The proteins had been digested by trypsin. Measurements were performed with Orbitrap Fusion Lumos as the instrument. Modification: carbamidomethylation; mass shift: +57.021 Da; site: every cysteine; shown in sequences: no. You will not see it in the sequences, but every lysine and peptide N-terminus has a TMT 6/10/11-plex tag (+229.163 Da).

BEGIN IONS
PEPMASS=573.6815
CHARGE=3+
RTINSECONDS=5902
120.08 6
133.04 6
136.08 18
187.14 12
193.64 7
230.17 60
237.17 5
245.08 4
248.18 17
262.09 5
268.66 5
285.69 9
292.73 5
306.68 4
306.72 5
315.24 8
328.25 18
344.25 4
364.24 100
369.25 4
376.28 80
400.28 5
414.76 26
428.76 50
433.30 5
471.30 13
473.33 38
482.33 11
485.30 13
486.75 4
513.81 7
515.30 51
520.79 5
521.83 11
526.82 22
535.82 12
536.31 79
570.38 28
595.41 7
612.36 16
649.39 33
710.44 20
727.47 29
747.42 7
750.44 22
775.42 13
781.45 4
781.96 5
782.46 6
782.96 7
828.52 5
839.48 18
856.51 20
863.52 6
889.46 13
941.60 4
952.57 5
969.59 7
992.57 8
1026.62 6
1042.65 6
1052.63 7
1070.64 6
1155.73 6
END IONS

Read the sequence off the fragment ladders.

Taking the precursor at m/z 573.6815 with its charge of 3+, we get a neutral mass of 1718.023 Da.

y series read C-terminus first; origin at water plus a proton (19.018):
y1 376.28: +357.26 = K(+229.16)
y2 536.31: +160.03 = C(+57.02)
y3 649.39: +113.08 = L/I
y4 750.44: +101.05 = T
y5 863.52: +113.08 = L/I
y6 992.57: +129.05 = E
Spacing between the final y ion and MH+: 726.46 = a gap of unknown composition

Here is the b series, read from the N-terminus and starting from a proton (1.007):
b(n) 727.47: +726.46 = a gap of unknown composition
b(n) 856.51: +129.04 = E
b(n) 969.59: +113.08 = L/I
b(n) 1070.64: +101.05 = T
Taking water and the last b ion from MH+ leaves 630.38 = a gap of unknown composition

That gives (726.46 Da)ELTLCK; these steps do not settle the rest. L stands for leucine or isoleucine, which have the same mass.

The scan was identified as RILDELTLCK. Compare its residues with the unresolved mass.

Gap 726.46 -> [TMT6plex]-RILD (726.459)
Total: 1718.017 Da calculated, 1718.023 Da from the precursor.

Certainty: 99%
Identified fragments: 133.04 imm. C(cam), 193.64 b1^2, 230.17 cleaved tag, 245.08 DE internal, 268.66 y2^2, 306.72 b3^2, 364.24 b4^2, 376.28 y1, 428.76 b5^2, 482.33 b2-NH3, 485.30 b6^2, 526.82 b7-H2O^2, 535.82 b7^2, 536.31 y2, 595.41 b3-NH3, 649.39 y3, 710.44 b4-NH3, 727.47 b4, 750.44 y4, 828.52 a5, 839.48 b5-NH3, 856.51 b5, 863.52 y5, 941.60 a6, 952.57 b6-NH3, 969.59 b6, 992.57 y6, 1042.65 a7, 1052.63 b7-H2O, 1070.64 b7